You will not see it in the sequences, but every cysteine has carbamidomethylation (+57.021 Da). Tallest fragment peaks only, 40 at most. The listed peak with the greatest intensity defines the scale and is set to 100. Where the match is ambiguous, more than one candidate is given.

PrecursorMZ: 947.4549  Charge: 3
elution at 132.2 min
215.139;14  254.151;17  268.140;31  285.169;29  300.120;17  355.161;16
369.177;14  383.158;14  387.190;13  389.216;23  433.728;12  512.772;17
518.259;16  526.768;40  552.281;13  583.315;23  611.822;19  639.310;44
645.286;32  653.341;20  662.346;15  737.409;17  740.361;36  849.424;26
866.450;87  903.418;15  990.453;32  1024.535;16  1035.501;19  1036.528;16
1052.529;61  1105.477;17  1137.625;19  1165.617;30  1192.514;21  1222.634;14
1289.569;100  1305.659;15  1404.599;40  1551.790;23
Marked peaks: b2-NH3 at 268.140, b2 at 285.169, b8(2+) at 433.728, b9-NH3(2+) at 518.259, b9(2+) at 526.768, b10(2+) at 583.315, b11(2+) at 611.822, b7 at 737.409, b8-NH3 at 849.424, b8 at 866.450, a9 at 1024.535, b9-NH3 at 1035.501, b9 at 1052.529, a10 at 1137.625, b10 at 1165.617, b11 at 1222.634
Leading candidate: QRPGQGLEWIGMIHPNSGNTNYNEK (confidence 90%)
PTMs: none
Theoretical neutral mass: 2839.3460 Da
Precursor error: -1.1 ppm
Explained intensity: 44%
Neutral mass: 2839.343 Da
Order not shown by the fragments: Q1-R2, P3-L7, M12-K25

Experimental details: Cleavage enzyme: trypsin. MS2 spectra: HCD, acquired on Q Exactive HF.